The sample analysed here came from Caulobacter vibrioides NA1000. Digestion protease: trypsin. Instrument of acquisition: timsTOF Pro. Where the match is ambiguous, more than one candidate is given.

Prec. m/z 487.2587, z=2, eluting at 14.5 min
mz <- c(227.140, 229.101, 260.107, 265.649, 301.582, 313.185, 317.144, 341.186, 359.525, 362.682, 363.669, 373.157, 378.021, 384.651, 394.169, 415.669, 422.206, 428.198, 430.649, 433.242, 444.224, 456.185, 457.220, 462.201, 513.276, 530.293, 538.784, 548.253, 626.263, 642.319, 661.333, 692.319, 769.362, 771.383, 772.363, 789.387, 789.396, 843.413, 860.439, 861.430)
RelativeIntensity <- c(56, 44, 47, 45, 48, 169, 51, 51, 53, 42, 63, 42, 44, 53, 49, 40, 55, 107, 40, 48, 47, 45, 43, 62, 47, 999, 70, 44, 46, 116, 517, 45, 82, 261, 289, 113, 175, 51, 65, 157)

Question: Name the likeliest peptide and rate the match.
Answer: {"LAQMPAQSK": "almost certain, 99%"}

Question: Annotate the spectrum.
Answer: MP internal at 229.101, QM internal at 260.107, y5++ at 265.649, b3 at 313.185, y8-NH3++ at 422.206, AQMP internal at 428.198, y4 at 433.242, b4 at 444.224, y5-NH3 at 513.276, y5 at 530.293, y6 at 661.333, y7-H2O at 771.383, y7-NH3 at 772.363, y7 at 789.396, y8-NH3 at 843.413, y8 at 860.439